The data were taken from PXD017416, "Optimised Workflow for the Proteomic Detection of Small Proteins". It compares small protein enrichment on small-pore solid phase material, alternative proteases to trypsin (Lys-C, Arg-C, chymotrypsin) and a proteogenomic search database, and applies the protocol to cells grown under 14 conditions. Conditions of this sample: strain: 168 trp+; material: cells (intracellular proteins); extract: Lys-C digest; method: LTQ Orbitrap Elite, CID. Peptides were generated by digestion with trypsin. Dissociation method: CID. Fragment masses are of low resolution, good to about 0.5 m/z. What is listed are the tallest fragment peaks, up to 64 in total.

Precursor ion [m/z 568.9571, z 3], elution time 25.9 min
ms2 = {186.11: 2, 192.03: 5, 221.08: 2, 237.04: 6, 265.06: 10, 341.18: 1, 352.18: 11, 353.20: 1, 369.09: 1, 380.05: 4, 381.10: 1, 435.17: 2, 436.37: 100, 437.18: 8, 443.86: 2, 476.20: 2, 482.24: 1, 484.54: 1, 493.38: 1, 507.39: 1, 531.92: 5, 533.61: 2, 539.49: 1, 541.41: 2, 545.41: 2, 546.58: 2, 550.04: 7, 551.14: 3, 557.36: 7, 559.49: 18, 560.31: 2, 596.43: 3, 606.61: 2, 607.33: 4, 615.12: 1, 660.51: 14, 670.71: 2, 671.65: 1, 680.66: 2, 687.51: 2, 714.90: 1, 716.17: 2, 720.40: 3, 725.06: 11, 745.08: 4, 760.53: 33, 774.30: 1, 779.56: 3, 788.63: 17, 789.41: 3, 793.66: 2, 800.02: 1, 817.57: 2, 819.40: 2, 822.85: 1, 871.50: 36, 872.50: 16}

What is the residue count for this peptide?
15 residues.

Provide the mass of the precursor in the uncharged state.
Computed: 1703.849 Da. Method: (m/z − 1.00728) × 3.

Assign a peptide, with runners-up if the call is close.
ANAEQESRVLMLSEK
Est. probability: 99%

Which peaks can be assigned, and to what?
531.92 y(9)^2
545.41 y(14)^3
550.04 b(10)^2
596.43 y(10)^2
607.33 y(5)
660.51 y(11)^2
720.40 y(6)
725.06 y(12)^2
760.53 y(13)^2